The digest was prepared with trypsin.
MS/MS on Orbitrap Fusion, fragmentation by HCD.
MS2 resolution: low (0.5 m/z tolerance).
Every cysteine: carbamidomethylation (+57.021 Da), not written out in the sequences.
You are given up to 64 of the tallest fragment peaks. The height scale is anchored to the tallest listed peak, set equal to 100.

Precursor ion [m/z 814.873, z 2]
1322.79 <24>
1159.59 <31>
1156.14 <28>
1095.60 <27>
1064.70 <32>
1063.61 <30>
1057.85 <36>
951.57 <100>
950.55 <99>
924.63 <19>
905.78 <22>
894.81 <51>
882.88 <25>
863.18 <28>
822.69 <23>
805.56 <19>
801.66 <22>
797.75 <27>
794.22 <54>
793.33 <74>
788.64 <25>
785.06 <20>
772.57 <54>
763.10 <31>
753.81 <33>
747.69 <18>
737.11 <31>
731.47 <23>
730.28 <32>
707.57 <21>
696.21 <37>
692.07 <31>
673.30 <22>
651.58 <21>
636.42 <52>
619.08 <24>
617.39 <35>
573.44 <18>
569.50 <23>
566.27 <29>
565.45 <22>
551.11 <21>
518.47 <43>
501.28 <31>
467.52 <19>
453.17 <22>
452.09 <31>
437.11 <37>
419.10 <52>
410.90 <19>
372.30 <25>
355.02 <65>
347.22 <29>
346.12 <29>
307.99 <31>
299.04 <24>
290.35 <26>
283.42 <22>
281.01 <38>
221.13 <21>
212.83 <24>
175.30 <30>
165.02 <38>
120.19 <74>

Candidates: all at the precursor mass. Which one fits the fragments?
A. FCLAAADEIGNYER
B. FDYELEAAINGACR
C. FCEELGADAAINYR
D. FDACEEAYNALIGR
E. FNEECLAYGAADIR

FCEELGADAAINYR, candidate C.

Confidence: very strong
Annotation: 175.30 is y1+, 452.09 is y3+, 565.45 is y4+, 636.42 is y5+, 707.57 is y6+, 822.69 is y7+, 950.55 is y9+, 1063.61 is y10+, 307.99 is b2+, 437.11 is b3+, 566.27 is b4+, 290.35 is b2-H2O+, 419.10 is b3-H2O+, 1159.59 is b11-H2O+